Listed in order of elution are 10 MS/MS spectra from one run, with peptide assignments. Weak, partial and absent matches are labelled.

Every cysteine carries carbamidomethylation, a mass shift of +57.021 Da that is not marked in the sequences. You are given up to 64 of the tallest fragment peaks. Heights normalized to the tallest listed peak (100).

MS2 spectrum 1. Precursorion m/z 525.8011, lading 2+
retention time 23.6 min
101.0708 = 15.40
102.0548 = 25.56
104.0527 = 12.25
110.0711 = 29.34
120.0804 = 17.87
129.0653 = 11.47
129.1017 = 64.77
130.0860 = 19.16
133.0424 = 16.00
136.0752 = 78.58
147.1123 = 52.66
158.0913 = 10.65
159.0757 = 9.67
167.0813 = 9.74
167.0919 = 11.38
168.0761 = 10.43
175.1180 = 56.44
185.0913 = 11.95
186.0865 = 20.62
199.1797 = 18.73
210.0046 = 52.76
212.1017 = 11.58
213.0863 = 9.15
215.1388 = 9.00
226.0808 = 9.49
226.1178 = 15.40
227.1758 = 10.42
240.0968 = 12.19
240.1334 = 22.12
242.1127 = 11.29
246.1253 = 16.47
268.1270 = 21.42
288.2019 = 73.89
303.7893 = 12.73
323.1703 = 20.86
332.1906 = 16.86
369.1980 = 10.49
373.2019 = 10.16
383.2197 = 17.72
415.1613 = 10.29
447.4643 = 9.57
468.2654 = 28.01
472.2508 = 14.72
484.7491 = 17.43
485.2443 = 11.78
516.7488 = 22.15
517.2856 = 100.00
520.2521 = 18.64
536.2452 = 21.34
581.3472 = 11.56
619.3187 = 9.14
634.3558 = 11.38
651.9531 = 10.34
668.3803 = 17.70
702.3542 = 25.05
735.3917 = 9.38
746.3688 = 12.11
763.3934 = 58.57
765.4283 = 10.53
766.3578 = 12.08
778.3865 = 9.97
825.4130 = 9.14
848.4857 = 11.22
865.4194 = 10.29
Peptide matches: unassigned

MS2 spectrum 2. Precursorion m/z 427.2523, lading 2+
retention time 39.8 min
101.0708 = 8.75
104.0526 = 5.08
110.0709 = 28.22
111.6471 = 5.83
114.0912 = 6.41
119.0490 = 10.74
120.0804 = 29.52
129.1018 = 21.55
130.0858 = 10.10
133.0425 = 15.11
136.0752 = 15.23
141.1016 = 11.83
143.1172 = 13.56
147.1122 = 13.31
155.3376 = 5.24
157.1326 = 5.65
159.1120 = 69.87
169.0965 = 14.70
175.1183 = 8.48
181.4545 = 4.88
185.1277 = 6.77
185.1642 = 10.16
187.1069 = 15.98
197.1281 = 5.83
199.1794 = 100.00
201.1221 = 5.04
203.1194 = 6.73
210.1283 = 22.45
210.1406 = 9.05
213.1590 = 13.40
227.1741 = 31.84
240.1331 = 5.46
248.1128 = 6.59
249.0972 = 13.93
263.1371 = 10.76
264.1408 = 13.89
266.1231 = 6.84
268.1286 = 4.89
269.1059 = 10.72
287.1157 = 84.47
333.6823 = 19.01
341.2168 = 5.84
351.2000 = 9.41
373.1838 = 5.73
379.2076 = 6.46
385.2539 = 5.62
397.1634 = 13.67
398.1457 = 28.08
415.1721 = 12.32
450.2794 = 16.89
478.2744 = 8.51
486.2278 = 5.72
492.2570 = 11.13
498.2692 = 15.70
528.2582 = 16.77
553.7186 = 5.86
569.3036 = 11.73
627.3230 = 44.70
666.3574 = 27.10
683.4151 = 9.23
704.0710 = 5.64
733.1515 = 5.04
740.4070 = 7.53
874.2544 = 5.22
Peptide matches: unassigned

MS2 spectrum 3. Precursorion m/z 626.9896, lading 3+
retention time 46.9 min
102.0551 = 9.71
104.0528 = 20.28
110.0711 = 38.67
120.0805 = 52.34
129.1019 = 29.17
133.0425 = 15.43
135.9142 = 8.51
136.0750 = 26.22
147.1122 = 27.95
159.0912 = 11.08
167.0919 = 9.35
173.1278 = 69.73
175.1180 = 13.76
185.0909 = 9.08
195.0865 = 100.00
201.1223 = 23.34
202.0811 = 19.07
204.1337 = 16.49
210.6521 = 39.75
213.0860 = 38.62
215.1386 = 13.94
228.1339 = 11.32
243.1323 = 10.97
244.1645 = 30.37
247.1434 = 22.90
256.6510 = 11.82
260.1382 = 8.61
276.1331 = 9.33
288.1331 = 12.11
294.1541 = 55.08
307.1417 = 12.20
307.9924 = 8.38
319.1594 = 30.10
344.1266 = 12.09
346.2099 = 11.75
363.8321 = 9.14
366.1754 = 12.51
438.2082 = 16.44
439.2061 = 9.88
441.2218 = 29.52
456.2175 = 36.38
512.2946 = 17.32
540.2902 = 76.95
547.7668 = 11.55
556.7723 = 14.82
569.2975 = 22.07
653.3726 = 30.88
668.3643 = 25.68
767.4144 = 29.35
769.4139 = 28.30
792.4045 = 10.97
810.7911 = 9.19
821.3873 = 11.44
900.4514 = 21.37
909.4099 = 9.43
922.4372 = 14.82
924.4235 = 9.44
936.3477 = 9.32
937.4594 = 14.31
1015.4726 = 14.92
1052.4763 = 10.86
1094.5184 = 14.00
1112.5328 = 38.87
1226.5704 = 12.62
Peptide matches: unidentified

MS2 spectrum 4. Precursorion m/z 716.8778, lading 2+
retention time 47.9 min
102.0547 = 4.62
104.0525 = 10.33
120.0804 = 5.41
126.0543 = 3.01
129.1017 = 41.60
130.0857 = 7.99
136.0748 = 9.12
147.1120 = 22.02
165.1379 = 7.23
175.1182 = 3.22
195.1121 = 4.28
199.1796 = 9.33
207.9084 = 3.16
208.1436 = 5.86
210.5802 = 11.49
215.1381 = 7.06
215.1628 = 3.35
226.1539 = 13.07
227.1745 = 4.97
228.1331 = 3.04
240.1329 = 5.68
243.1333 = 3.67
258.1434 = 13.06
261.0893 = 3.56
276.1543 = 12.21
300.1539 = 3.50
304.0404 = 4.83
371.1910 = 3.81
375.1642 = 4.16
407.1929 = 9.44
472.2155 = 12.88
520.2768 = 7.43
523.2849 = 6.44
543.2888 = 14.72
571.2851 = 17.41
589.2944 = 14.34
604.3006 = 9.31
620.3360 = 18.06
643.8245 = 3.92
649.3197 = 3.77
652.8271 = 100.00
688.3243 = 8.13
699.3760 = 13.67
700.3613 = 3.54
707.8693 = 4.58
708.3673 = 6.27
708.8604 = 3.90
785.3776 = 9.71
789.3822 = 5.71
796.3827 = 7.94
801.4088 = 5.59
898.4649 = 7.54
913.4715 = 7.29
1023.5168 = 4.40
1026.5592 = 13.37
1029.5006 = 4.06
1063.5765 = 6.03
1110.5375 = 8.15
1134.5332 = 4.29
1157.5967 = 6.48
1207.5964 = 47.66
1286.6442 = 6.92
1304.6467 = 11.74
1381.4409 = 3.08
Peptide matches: {"KWLDLQEIMEK": "70%"}
Assigned peaks:
ion	m/z
y1 +K	147.1120
y2 +E	276.1543
y3 +M	407.1929
y4 +I	520.2768
y5 +E	649.3197
y10	1304.6467
y10++	652.8271
b4	543.2888
b7 +LQE	913.4715
b8 +I	1026.5592
b9 +M	1157.5967
b10 +E	1286.6442
b10++	643.8245
y1-H2O	129.1017
y1-NH3	130.0857
y2-H2O	258.1434
precursor-H2O++	707.8693
precursor-NH3++	708.3673
internal EI-CO	215.1381
internal EI	243.1333
internal ME	261.0893
internal LQE	371.1910
imm. E	102.0547
imm. M	104.0525

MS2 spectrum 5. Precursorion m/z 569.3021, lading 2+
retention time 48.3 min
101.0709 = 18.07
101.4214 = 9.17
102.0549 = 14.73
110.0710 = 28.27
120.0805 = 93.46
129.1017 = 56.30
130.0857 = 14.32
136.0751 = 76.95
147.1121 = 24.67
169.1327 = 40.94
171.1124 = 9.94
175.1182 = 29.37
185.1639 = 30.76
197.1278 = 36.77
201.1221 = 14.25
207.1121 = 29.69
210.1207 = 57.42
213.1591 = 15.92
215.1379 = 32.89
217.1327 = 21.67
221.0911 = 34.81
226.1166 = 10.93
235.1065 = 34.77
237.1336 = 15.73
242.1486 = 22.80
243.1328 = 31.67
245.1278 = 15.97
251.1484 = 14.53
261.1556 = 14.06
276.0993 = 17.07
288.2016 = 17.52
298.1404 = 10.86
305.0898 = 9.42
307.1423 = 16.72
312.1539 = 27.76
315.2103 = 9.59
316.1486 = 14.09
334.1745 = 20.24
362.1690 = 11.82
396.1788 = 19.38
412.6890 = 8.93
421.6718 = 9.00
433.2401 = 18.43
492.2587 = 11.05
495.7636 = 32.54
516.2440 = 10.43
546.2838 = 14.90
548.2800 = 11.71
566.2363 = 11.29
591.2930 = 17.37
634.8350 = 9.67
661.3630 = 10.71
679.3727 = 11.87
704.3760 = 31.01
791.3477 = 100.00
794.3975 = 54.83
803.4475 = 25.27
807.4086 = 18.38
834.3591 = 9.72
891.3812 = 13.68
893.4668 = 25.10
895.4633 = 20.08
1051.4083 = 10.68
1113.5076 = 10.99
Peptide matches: none found

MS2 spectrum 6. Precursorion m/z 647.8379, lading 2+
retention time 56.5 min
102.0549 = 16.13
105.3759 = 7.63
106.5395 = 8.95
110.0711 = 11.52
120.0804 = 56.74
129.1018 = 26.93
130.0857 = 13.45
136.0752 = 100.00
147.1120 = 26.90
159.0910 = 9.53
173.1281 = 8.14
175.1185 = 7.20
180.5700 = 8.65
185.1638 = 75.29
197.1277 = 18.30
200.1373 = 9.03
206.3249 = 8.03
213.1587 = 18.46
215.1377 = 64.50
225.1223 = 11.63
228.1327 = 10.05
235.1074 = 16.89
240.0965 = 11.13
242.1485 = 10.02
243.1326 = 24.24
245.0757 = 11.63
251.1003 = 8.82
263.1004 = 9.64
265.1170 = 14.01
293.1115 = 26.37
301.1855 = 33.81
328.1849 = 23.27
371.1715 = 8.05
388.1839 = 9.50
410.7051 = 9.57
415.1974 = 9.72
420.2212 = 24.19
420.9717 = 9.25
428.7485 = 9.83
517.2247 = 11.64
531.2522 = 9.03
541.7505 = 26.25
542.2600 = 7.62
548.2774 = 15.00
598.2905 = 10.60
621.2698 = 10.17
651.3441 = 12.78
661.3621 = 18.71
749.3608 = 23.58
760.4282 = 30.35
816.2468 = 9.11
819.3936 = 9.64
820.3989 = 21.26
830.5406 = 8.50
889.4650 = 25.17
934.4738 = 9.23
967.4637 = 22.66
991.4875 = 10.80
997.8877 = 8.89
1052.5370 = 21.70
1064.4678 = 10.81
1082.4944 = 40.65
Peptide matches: {"ELYEVIQWSK": "99%"}
Assigned peaks:
ion	m/z
y1 +K	147.1120
y3 +WS	420.2212
y4 +Q	548.2774
y5 +I	661.3621
y6 +V	760.4282
y7 +E	889.4650
y8 +Y	1052.5370
b2 +EL	243.1326
y1-H2O	129.1018
y1-NH3	130.0857
y4-NH3	531.2522
b2-H2O	225.1223
b3-H2O	388.1839
b4-H2O	517.2247
a1	102.0549
a2	215.1377
imm. Y	136.0752
imm. W	159.0910

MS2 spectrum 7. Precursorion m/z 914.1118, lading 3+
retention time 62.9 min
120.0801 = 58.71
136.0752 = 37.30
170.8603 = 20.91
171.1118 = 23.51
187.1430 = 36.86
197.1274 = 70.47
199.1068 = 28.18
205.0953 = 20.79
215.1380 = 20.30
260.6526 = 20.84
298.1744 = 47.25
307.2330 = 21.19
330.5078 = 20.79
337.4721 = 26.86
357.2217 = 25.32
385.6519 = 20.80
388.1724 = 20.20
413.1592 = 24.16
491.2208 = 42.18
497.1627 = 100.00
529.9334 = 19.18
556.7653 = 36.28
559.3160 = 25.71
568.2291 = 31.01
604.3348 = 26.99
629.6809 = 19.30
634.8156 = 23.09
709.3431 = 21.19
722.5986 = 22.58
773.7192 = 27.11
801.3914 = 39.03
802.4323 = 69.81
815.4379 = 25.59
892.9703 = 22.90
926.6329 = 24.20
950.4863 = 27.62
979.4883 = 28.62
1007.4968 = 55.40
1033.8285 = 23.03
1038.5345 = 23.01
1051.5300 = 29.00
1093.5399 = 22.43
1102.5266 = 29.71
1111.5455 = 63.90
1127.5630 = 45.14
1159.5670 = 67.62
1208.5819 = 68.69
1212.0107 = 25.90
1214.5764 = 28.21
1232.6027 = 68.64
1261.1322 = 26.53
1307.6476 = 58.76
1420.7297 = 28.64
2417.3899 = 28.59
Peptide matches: not identified

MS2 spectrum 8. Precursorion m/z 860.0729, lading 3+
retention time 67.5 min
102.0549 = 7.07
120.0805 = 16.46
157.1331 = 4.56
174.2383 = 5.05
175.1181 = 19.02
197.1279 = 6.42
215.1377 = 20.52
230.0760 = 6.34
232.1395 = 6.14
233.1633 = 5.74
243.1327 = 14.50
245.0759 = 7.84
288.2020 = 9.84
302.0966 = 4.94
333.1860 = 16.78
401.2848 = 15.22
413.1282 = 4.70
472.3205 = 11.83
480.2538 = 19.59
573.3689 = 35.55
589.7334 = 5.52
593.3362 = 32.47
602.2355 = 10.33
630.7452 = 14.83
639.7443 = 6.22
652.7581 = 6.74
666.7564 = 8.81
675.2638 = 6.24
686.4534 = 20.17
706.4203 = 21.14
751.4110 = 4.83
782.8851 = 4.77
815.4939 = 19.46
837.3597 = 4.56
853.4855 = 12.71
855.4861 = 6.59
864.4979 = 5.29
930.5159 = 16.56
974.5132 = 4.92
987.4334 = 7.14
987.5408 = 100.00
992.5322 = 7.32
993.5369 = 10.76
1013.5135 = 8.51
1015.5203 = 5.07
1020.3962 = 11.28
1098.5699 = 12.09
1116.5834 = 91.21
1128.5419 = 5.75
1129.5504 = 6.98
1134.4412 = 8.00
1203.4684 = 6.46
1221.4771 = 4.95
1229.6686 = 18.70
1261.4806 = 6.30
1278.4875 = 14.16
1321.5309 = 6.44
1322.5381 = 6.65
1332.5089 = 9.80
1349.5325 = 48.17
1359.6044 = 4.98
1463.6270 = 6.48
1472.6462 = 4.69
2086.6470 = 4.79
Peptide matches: unassigned

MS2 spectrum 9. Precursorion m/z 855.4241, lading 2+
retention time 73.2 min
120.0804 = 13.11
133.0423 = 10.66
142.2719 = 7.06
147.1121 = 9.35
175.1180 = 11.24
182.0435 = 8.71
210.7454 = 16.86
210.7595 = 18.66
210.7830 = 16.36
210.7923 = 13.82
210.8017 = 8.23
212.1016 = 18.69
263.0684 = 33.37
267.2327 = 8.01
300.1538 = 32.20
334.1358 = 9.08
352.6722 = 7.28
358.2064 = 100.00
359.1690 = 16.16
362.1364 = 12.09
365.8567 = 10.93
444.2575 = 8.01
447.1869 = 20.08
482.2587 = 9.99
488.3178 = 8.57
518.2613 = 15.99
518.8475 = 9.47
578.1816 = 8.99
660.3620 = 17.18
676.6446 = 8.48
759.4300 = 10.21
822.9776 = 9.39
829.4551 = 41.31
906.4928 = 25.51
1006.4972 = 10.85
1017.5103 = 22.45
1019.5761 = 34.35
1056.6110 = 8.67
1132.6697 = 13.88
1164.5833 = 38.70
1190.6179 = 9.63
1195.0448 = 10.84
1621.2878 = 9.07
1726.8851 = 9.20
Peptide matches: {"DSSCQILFVGDSLIR": "90%"}
Assigned peaks:
ion	m/z
y1 +R	175.1180
y4 +SLI	488.3178
y6 +GD	660.3620
y7 +V	759.4300
y8 +F	906.4928
y9 +L	1019.5761
y10 +I	1132.6697
b5	578.1816
imm. F	120.0804
imm. C(cam)	133.0423

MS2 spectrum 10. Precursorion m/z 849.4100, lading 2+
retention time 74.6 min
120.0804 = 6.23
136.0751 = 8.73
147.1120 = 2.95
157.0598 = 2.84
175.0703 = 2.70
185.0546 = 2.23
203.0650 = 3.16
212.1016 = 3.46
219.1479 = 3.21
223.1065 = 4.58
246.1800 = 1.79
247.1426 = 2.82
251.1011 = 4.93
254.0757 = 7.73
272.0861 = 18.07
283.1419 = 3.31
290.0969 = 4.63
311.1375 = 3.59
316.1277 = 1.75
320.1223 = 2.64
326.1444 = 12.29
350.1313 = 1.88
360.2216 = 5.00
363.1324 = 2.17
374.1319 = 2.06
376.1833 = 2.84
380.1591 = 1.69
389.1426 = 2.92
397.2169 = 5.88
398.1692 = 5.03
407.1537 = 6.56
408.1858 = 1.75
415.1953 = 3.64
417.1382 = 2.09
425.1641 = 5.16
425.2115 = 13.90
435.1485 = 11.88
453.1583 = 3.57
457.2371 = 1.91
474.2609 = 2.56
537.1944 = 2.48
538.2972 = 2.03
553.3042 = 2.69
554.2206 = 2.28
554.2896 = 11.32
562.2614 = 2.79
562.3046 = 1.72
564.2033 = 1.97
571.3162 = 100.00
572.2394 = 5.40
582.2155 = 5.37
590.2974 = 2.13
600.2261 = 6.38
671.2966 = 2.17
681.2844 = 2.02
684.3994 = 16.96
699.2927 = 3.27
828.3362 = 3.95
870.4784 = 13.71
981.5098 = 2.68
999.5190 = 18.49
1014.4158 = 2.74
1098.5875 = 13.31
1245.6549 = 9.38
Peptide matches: unidentified

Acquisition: The sample was sourced from Actinia fragacea. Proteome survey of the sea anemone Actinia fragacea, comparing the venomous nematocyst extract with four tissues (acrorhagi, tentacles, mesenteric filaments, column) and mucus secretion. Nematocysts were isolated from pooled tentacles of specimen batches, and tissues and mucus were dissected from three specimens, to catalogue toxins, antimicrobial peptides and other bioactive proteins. Digestion: trypsin. The instrument was Q Exactive HF.